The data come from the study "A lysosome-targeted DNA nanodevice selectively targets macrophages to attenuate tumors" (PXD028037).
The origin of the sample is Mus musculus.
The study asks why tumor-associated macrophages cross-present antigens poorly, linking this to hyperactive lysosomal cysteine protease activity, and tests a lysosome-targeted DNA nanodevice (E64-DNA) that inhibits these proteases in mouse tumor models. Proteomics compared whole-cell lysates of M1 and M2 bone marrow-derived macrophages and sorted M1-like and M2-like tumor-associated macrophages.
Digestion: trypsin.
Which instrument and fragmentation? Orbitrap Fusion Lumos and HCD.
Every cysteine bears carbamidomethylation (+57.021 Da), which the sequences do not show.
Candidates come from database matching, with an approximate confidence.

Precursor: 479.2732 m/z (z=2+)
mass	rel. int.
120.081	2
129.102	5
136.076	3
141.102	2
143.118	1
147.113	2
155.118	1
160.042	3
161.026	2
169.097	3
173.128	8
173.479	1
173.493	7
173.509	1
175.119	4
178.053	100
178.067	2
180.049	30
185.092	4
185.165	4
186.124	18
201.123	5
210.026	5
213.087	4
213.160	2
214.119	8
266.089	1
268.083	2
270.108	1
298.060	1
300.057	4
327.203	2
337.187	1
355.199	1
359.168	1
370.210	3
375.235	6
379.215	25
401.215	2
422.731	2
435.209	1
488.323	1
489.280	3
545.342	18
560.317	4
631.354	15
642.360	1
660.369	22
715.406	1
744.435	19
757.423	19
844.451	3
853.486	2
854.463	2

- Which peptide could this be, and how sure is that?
  LSPDGLTVR
ID confidence: almost certain
Next best: none in contention

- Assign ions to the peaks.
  {"a2+": 173.128, "y1+": 175.119, "b2+": 201.123, "int PDG": 270.108, "y7-H2O++": 370.210, "y3+": 375.235, "y7++": 379.215, "y8++": 422.731, "y4+": 488.323, "y5+": 545.342, "y6-H2O+": 642.360, "y6+": 660.369, "y7+": 757.423, "y8+": 844.451}

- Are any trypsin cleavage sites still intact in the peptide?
  None present.

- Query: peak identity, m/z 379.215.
  The signal at m/z 379.215 is annotated y7++: the last 7 residues (PDGLTVR), charge 2+.

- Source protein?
  Tripartite motif-containing protein 14 (Trim14, Q8BVW3), residues 280 to 288.